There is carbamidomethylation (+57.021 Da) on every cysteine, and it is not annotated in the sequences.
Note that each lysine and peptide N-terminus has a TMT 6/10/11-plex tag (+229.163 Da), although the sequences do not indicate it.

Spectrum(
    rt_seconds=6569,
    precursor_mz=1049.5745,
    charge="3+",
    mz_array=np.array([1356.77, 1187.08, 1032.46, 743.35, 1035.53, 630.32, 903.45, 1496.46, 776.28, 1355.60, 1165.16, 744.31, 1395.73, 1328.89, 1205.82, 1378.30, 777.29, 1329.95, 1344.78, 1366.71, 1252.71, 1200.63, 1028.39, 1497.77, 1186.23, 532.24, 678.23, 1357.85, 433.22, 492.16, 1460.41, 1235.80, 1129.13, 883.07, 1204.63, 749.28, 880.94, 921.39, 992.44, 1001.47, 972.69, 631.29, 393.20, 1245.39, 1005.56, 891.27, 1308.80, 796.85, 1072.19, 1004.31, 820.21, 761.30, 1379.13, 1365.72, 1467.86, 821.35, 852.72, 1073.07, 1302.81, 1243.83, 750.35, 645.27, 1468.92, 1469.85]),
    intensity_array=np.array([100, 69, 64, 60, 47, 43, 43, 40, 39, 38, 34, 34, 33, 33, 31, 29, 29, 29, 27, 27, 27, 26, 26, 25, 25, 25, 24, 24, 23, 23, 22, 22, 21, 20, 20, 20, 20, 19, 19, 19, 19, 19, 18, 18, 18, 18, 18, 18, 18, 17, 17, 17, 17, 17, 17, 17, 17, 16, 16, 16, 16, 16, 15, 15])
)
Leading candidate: YVWAATAGGVFQSITPIEIDMIVGK + a sodium ion in place of a proton (+21.982 Da) (site open), probability 90%
Protein match: Profilin-2 (PFN2, P35080); Protein positions: 30-54; Species: Homo sapiens; Neutral mass: 3145.702 Da
Annotated peaks: 433.22 y2, 532.24 y3, 645.27 y4, 776.28 y5, 1365.72 y10, 393.20 b1, 492.16 b2, 678.23 b3, 749.28 b4, 921.39 b6, 992.44 b7, 1205.82 b10, 1072.19 b18++, 1186.23 b20++, 903.45 b6-H2O, 891.27 y6 or b15++

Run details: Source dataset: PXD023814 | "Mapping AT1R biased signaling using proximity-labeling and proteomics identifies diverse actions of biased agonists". Organism(s): Homo sapiens. The sample: material: cells (streptavidin-enriched proximity-labeled proteins); genotype: doxycycline-inducible AT1R-APEX overexpression; extract: biotin-streptavidin enrichment; method: TMT multiplexed labeling, Orbitrap. Proteolysis: trypsin. Ions fragmented via CID. Fragment masses are of low resolution, good to about 0.5 m/z.